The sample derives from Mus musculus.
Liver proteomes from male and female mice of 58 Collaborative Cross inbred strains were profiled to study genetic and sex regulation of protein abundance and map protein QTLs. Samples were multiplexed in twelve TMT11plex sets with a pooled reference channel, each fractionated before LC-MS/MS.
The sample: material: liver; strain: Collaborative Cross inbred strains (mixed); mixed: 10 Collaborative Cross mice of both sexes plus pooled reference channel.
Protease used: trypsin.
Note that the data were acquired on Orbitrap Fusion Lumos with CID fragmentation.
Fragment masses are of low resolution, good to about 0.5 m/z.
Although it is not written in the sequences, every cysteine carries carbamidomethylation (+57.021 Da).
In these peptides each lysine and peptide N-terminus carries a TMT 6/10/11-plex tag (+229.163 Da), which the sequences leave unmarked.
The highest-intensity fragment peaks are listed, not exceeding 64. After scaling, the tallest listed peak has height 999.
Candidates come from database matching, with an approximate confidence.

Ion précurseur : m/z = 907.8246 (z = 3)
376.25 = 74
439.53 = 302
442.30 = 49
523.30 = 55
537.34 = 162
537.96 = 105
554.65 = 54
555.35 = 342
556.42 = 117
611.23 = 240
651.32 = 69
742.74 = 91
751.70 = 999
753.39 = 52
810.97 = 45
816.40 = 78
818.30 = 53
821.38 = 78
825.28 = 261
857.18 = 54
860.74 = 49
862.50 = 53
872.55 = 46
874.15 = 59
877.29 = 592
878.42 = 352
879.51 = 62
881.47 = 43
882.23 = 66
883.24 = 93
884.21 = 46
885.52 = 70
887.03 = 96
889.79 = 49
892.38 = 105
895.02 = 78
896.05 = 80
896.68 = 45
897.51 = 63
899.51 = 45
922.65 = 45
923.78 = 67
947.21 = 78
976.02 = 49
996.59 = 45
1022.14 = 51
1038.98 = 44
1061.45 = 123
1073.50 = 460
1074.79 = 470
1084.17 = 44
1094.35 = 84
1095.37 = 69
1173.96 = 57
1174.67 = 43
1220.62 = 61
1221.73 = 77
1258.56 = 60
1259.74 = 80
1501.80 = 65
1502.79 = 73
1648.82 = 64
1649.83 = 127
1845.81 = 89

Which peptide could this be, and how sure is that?
VLIPTEGGDFNEFPVPEQFK
Match probability: 99%
Runners-up: nothing close

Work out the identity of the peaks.
376.25	y1
439.53	y5²⁺
442.30	b2
523.30	y2
537.34	b3-H2O or y7²⁺
555.35	b3
556.42	b3 M+1
611.23	y8²⁺
651.32	y3
742.74	b12-H2O²⁺ or b12-NH3²⁺
751.70	b12²⁺
753.39	b5
825.28	b13²⁺
877.29	y5
878.42	y5 M+1
883.24	y13-H2O²⁺ or y13-NH3²⁺
892.38	y13²⁺
976.02	y15-H2O²⁺
996.59	b8
1073.50	y7
1084.17	y17²⁺
1220.62	y8
1258.56	b10
1501.80	b12
1502.79	b12 M+1
1648.82	b13

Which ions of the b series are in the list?
b2, b3, b5, b8, b10, b12 and b13.

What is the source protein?
Adenylyl cyclase-associated protein 1 (Cap1, P40124), residues 438 to 457.

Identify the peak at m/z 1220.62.
Assignment for m/z 1220.62: y8, i.e. the last 8 residues (FPVPEQFK), charge 1+.